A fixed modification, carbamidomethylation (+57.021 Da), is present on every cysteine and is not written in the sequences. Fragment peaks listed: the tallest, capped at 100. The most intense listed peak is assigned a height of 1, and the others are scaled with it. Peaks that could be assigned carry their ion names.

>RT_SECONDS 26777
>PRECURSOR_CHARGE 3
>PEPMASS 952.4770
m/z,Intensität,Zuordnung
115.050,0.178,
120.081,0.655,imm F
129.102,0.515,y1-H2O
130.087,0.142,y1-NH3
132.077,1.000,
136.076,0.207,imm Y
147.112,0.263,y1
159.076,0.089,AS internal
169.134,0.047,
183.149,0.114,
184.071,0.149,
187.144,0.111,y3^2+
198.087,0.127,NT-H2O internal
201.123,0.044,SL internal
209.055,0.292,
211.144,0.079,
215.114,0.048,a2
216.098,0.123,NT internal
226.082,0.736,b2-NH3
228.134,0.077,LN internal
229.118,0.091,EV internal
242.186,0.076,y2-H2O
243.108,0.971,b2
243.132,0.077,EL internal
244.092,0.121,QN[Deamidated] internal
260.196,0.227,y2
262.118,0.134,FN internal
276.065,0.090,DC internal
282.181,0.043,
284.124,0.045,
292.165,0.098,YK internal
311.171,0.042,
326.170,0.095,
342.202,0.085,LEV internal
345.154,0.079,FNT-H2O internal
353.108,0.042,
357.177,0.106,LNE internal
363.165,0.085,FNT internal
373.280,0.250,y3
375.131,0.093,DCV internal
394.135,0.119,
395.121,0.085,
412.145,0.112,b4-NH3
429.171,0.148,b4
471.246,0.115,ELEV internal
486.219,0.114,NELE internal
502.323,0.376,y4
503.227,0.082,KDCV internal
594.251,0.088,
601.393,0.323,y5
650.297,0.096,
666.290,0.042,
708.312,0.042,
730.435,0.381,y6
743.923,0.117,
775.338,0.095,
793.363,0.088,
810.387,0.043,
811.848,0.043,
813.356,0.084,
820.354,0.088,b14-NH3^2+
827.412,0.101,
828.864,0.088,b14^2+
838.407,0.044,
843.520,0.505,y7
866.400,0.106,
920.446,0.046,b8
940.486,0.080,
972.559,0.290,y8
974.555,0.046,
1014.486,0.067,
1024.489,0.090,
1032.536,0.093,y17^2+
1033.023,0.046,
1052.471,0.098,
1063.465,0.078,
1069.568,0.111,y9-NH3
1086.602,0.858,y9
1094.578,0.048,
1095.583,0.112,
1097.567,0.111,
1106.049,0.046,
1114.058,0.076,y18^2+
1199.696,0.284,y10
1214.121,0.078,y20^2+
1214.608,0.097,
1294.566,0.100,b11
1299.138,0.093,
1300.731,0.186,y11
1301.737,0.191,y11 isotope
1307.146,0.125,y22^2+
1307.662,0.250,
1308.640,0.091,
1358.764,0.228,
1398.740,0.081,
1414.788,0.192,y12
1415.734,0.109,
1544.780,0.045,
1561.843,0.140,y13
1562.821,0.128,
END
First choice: NQN[Deamidated]ASLYKDCVFNTLNELEVELLK
Reliability: strong
Theoretical neutral mass: 2854.4059 Da; Precursor error: +1.2 ppm; Share of listed intensity explained: 67%; Bonds covered: 18 of 23; Protein match: Protein FAM209B (FAM209B, Q5JX69); Species: Homo sapiens

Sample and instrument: The analysed material came from Homo sapiens. Conditions of this sample: material: ejaculated spermatozoa. Proteins were subjected to digestion with trypsin. Ion dissociation was performed by HCD.